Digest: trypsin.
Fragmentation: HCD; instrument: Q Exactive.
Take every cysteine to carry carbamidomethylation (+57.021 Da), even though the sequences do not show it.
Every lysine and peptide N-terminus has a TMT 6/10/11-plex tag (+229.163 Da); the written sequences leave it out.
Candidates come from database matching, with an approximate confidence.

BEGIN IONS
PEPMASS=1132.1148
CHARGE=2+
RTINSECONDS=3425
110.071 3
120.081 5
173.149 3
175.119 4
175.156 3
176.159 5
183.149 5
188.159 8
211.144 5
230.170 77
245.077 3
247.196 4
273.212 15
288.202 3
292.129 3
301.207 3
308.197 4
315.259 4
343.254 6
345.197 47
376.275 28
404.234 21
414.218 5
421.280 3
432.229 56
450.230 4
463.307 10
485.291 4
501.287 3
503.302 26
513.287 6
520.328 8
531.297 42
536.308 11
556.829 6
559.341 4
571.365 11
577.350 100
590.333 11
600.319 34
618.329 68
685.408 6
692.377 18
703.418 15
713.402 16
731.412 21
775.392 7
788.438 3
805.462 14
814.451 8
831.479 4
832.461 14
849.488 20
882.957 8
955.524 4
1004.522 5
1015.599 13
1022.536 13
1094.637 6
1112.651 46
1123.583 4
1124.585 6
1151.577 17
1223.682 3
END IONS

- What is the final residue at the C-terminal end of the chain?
  K = lysine.

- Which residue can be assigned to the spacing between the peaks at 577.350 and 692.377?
  The step is 115.027; aspartate (D) has residue mass 115.027 and matches it.

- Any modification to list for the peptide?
  Yep: oxidation to kynurenine on W7.

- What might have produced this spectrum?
  DSVSITW[Trp->Kynurenin]EPPLLDGGSK
Match confidence: 0.90

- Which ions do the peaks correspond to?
  577.350 [y4]; 230.170 [whole tag]; 618.329 [b4]; 432.229 [b2]; 345.197 [b1]; 1112.651 [y9]; 531.297 [b3]; 600.319 [b4-18]; 376.275 [y1]; 503.302 [a3]; 404.234 [a2]; 731.412 [b5]; 692.377 [y5]; 1151.577 [b8]; 713.402 [b5-18]; 703.418 [a5]; 805.462 [y6]; 832.461 [b6]; 1015.599 [y8]; 1022.536 [b7]; 536.308 [internal PPLLD]; 590.333 [a4]; 463.307 [y2]; 814.451 [b6-18]; 520.328 [y3]; 513.287 [b3-18]; 1094.637 [y9-18]; 556.829 [y9^2+]; 414.218 [b2-18]; 211.144 [internal PL]; 183.149 [internal PL-28]; 1004.522 [b7-18]; 559.341 [y4-18]; 308.197 [internal PPL]; 1123.583 [a8]; 788.438 [y6-17]; 292.129 [internal TW[Trp->Kynurenin]]; 421.280 [internal PPLL]; 1223.682 [y10-18]

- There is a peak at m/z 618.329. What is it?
  Assignment for m/z 618.329: b4, i.e. the first 4 residues (DSVS), charge 1+.

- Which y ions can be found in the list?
  y1, y2, y3, y4, y5, y6, y8 and y9.